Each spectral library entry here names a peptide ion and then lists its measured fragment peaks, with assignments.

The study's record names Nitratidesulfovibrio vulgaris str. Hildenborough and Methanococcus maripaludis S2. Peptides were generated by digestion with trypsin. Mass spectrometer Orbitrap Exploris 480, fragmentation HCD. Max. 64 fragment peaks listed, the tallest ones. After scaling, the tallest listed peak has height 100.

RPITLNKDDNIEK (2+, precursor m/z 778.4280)
```text
769.917|100 [p-NH3²⁺]
769.424|81 [p-H2O²⁺]
626.856|54
705.375|48 [b12²⁺]
1053.572|42 [b9]
938.544|33 [b8]
503.284|32 [y4]
714.379|32
276.156|32 [y2]
640.852|29 [b11²⁺]
618.317|29 [y5]
696.864|27 [b12-NH3²⁺]
632.339|24 [b11-NH3²⁺]
1280.697|24 [b11]
258.146|24 [y2-H2O]
695.420|20 [b6]
584.312|18 [b10²⁺]
1252.706|17 [a11]
575.798|17 [b10-NH3²⁺]
1167.611|15 [b10]
157.109|15
691.376|14 [y12-H2O²⁺]
1399.743|14 [y12]
748.903|13
147.113|12 [y1]
581.381|12 [b5]
129.103|12 [y1-H2O]
823.519|12 [b7]
760.909|11
527.288|11 [b9²⁺]
696.369|11 [b12-H2O²⁺]
367.246|10 [b3]
389.240|10 [y3]
1409.736|9 [b12]
682.864|9
760.415|8
698.297|8
1253.680|8
733.340|7 [y6]
639.825|7
468.296|6 [b4]
648.833|6
712.447|5
1150.594|5 [b10-NH3]
688.348|5
687.857|5
561.803|5
623.829|5
631.835|5
240.135|5
567.287|5
626.320|5
617.838|4
254.162|4 [b2]
130.087|4 [y1-NH3]
700.360|4
861.436|4 [y7]
756.918|4
756.413|4
975.483|4 [y8]
1427.769|4
566.796|4
746.353|4
623.334|3
```
Confidence in the match: 99%

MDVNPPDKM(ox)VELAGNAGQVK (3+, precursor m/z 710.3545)
```text
835.436|100 [y16²⁺]
673.366|69 [y7]
247.076|64 [b2]
744.403|62 [y8]
129.103|53 [y1-H2O]
579.825|48
1030.547|39
857.490|37 [y9]
803.438|32 [y16-CH4SO²⁺]
346.144|28 [b3]
460.188|26 [b4]
661.356|25
1003.518|25
813.385|25
1158.643|22
104.053|21 [Imm-M]
901.503|20
986.527|20 [y10]
235.145|19
701.892|19
892.460|16 [y17²⁺]
136.076|16
869.461|16
431.263|15 [y4]
926.471|15
580.313|15
786.911|15 [y15²⁺]
147.113|15 [y1]
938.367|14
214.120|13 [internal VN]
701.369|13
1051.453|13
968.529|13 [y10-H2O]
741.367|12
687.410|12
1002.520|11
502.287|11
826.922|11 [y16-NH3²⁺]
705.349|11
616.345|10 [y6]
927.457|10
329.147|10 [internal DVN]
1164.544|10
684.342|10 [internal PPDKM(ox)V]
438.236|10 [internal PPDK]
1272.567|10 [b11]
884.454|9
187.109|9
897.419|9 [b8]
826.430|9 [y16-H2O²⁺]
445.277|9
574.322|9
275.173|8
435.233|8
786.490|8
175.120|8
110.072|8
656.340|8 [y7-NH3]
1159.624|8
571.310|8
219.080|8 [a2]
693.345|7
557.296|7
635.308|7
```
Confidence in the match: 99%